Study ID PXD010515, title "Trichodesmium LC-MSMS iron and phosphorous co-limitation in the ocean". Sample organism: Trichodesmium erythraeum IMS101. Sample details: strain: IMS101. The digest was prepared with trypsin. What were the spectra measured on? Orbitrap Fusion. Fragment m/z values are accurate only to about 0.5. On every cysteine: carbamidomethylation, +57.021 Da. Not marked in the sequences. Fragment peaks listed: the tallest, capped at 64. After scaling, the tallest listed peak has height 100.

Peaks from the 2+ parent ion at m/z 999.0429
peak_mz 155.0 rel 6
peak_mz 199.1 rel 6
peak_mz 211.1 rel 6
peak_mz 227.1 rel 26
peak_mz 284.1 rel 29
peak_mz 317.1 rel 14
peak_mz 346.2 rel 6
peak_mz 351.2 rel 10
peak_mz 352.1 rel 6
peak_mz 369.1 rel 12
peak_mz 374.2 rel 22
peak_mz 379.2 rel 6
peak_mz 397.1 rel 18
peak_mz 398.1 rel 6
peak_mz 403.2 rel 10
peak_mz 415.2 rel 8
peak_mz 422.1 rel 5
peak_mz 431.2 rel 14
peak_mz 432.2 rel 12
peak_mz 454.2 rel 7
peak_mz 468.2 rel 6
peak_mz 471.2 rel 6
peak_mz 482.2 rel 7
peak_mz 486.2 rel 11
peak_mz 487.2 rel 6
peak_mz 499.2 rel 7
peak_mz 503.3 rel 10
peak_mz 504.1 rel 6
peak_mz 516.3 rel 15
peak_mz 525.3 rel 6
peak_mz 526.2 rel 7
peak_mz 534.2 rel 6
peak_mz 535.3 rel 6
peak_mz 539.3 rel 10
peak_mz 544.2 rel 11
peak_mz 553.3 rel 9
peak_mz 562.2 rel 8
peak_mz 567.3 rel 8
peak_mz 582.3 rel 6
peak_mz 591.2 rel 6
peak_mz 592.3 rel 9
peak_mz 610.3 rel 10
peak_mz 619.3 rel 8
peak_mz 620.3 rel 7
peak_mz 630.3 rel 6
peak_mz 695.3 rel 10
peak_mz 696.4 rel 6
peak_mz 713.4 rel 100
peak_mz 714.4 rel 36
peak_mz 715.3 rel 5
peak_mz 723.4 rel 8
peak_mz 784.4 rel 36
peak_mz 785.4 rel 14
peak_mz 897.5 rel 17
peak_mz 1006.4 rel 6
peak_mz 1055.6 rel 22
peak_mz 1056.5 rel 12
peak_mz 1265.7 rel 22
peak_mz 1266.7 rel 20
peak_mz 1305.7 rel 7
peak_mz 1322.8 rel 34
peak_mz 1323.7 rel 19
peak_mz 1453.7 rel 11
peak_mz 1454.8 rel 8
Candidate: IGPEFMGPLGTLAPLADGLK (confidence 0.99)
Modified residues: none; Intensity explained: 58%; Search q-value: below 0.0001; Source protein: NAD(P)H-quinone oxidoreductase subunit 1 (ndhA, Q115G5); Taxon: Trichodesmium erythraeum; Order taken from the database: I1-E4, P8-L9, G10-T11, P14-L15, G18-K20
Assignments: 317.1 y3; 369.1 a4; 379.2 b4-H2O; 397.1 b4; 398.1 b4 M+1; 415.2 y4-NH3; 432.2 y4; 486.2 y5-NH3; 503.3 y5; 516.3 a5; 526.2 b5-H2O; 544.2 b5; 695.3 y7-H2O; 713.4 y7; 714.4 y7 M+1; 784.4 y8; 785.4 y8 M+1; 897.5 y9; 1055.6 y11; 1056.5 y11 M+1; 1265.7 y13; 1305.7 y14-NH3; 1322.8 y14; 1323.7 y14 M+1; 1453.7 y15; 1454.8 y15 M+1